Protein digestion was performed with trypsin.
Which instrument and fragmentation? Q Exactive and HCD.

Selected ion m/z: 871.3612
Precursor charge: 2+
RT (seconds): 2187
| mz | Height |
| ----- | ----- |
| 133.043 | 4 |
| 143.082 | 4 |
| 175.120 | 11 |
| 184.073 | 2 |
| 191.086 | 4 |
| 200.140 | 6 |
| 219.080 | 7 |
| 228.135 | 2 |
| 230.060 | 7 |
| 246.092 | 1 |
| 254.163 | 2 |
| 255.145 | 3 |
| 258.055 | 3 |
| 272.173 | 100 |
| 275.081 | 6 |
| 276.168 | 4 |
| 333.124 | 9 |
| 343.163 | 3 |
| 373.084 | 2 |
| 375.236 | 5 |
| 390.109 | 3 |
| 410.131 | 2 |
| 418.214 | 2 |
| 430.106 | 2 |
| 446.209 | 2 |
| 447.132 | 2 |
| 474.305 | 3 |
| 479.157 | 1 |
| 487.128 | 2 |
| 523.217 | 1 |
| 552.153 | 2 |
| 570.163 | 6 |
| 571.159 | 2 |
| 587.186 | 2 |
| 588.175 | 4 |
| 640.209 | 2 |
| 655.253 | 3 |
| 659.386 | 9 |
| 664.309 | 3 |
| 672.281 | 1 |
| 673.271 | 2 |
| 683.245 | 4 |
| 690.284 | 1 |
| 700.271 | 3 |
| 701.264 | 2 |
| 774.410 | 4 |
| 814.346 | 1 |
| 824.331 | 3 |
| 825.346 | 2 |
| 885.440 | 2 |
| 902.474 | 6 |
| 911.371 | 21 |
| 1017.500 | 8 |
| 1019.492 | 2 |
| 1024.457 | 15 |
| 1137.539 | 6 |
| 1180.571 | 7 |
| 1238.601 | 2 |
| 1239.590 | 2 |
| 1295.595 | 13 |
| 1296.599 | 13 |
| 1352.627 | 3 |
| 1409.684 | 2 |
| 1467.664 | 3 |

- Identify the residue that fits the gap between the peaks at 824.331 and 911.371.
  The residue mass of serine (S) is 87.032, which matches the gap of 87.040.

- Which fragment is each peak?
  175.12 = y1, 272.17 = y2, 664.31 = y5, 824.33 = y6, 911.37 = y7, 1024.46 = y8, 1137.54 = y9, 1238.60 = y10, 1295.60 = y11, 1352.63 = y12, 1467.66 = y13, 275.08 = b2, 390.11 = b3, 447.13 = b4, 254.16 = y2-H2O, 255.15 = y2-NH3, 258.06 = b2-NH3, 373.08 = b3-NH3, 430.11 = b4-NH3, 487.13 = b5-NH3, 587.19 = b6-H2O, 588.18 = b6-NH3, 700.27 = b7-H2O, 701.26 = b7-NH3, 814.35 = b8-NH3, 133.04 = a1, 1296.60 = y11 M+1

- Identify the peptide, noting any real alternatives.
  C(cam)NN(deam)GGTIISC(cam)NYDPR (0.99)

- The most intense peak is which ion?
  m/z: 272.173 | Ion: y2 | Description: the last 2 residues (PR), charge 1+